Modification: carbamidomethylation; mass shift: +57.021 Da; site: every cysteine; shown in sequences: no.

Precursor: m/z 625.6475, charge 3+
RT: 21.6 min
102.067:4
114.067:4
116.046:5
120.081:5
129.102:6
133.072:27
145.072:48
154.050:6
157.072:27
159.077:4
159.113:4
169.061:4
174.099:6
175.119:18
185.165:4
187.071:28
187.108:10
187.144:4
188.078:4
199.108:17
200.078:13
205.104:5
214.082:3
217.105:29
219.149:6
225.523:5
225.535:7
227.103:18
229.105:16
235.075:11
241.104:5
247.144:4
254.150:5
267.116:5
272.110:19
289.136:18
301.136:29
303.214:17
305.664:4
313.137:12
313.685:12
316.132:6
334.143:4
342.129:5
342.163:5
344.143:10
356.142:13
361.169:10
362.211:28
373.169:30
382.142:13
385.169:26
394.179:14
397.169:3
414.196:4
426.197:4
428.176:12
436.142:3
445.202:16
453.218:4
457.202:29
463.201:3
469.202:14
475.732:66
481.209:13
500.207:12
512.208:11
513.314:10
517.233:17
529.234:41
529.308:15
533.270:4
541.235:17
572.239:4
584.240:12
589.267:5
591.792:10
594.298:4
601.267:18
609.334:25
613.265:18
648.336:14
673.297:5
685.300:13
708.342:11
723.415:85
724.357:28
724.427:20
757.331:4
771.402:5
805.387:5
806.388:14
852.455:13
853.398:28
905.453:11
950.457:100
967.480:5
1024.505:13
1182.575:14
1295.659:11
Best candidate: VSM[+15.9949]FVLGTGDEPPPEKR (prob. 0.99)
Mods: oxidation on M3
Matched intensity: 37%
Backbone bonds with an ion: 13 of 16
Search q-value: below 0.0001
Stretches of unproven order: V1-S2, G7-T8, P14-E15
Annotation: 120.081 is F immonium; 159.113 is a2+; 175.119 is y1+; 187.108 is b2+; 303.214 is y2+; 313.685 is y5++; 316.132 is b3-H2O+; 334.143 is b3+; 342.129 is DEP internal; 362.211 is y6++; 382.142 is SM[+15.9949]F internal; 394.179 is M[+15.9949]FV internal; 453.218 is a4+; 463.201 is b4-H2O+; 475.732 is y8-NH3++; 481.209 is b4+; 529.308 is y4+; 591.792 is y11++; 609.334 is y5-NH3+; 648.336 is y12++; 723.415 is y6+; 771.402 is y14++; 852.455 is y7+; 950.457 is y8-NH3+; 967.480 is y8+; 1024.505 is y9+; 1182.575 is y11+; 1295.659 is y12+

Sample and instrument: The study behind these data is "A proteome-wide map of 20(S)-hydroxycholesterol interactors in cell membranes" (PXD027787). Organism(s): Mus musculus. Biotinylated probe pulldowns from NIH3T3 cell lysates; on-bead reduction, alkylation and trypsin digestion; C18 stage-tip desalting; TMT6/TMT10 labelling or label-free; Orbitrap Eclipse with real-time search and Q Exactive HF. The sample: strain: NIH3T3; material: cell lysate; extract: biotinylated 20(S)-hydroxycholesterol probe pulldown. The peptides result from digestion with trypsin. Fragmented using HCD.